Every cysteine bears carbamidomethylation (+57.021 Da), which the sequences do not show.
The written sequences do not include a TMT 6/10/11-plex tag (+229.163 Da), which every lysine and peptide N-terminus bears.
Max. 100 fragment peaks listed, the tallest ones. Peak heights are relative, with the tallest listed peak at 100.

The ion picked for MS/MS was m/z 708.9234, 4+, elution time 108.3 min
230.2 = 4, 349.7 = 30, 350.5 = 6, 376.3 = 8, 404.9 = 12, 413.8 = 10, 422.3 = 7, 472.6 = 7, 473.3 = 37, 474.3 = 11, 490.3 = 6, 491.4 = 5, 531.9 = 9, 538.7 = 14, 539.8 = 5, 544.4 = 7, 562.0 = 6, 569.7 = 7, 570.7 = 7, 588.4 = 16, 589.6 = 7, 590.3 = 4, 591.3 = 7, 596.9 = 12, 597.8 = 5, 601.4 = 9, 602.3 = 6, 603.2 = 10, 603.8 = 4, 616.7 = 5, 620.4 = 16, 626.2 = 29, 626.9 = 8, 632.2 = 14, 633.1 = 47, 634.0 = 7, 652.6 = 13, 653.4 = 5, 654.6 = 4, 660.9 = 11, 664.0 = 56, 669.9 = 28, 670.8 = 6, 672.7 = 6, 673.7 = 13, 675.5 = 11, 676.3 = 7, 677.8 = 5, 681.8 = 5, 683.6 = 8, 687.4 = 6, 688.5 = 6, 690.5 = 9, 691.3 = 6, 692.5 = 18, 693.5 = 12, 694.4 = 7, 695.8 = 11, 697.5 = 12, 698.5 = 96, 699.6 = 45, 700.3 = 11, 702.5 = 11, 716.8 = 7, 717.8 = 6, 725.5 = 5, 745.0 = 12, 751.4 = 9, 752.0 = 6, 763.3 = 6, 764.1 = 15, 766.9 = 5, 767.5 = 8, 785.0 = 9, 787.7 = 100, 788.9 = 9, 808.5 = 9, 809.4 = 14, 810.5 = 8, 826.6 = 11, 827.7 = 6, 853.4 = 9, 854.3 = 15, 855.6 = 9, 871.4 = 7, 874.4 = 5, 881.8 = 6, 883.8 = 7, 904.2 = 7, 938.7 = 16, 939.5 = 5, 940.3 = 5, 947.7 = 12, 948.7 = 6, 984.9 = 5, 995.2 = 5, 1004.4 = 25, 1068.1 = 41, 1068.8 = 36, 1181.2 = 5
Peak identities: 349.7 y(5)++; 376.3 y(1); 413.8 y(6)++; 473.3 y(2); 474.3 y(2) iso1; 531.9 b(10)+++; 544.4 y(3); 601.4 y(4); 603.2 b(12)+++; 633.1 b(7)++; 669.9 b(14)+++; 698.5 y(5); 699.6 y(5) iso1; 745.0 b(16)+++; 764.1 b(17)+++; 785.0 y(13)++; 787.7 b(18)+++; 808.5 y(6)-H2O; 809.4 y(6)-NH3; 810.5 y(6)-NH3 iso1; 826.6 y(6); 827.7 y(6) iso1; 853.4 b(11)++; 904.2 b(12)++; 938.7 b(13)-H2O++; 947.7 b(13)++; 1004.4 b(14)++; 1068.1 b(15)++
Best match: RPKPLVDPACITSIQPGAPK
Probability: 99%
Modified residues: only the fixed ones
Chemical formula: C119[13C]12H221N30[15N]3O33S
Error: -0.7 ppm
Cleavages seen: 11 of 19
From protein: Serine/threonine-protein kinase PAK 4 (PAK4, O96013)
Residues: 49-68
Organism: Homo sapiens

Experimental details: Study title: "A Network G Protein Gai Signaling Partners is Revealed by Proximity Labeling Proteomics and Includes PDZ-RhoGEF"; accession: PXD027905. The analysed material came from Homo sapiens. Digestion was done with trypsin. Instrument used: Orbitrap Fusion. Fragmentation used: CID. The fragment scans are low resolution (about ±0.5 m/z).